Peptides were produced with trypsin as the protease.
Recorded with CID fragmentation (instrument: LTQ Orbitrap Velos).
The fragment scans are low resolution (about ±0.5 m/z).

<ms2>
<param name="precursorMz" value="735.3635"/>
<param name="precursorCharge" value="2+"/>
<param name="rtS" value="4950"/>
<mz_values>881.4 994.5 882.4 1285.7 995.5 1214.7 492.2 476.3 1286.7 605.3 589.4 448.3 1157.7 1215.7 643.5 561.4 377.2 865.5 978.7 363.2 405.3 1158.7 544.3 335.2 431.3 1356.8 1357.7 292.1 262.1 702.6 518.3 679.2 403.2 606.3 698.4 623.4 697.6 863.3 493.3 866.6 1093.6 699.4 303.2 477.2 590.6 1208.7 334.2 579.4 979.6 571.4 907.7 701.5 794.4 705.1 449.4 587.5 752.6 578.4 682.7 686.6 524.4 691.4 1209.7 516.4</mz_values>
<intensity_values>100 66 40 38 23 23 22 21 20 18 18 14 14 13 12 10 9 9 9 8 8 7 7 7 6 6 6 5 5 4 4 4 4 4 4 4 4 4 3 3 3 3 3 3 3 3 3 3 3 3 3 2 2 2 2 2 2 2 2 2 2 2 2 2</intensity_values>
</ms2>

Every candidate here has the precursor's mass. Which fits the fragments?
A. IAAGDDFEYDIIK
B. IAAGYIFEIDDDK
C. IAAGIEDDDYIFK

B
b and y ions with a match: 7 for A, 19 for B and 7 for C.

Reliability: 99%
Ions assigned:
y7 881.4
y8 994.5
y7 13C 882.4
y11 1285.7
y8 13C 995.5
y10 1214.7
y4 492.2
b5 476.3
y11 13C 1286.7
y5 605.3
b6 589.4
a5 448.3
y9 1157.7
y10 13C 1215.7
y11++ 643.5
a6 561.4
y3 377.2
b8 865.5
b9 978.7
y9 13C 1158.7
y12 1356.8
y12 13C 1357.7
y2 262.1
y5 13C 606.3
y4 13C 493.3
b8 13C 866.6
b10 1093.6
b5 13C 477.2
b6 13C 590.6
b11 1208.7
y9++ 579.4
b9 13C 979.6
b6-H2O 571.4
b11 13C 1209.7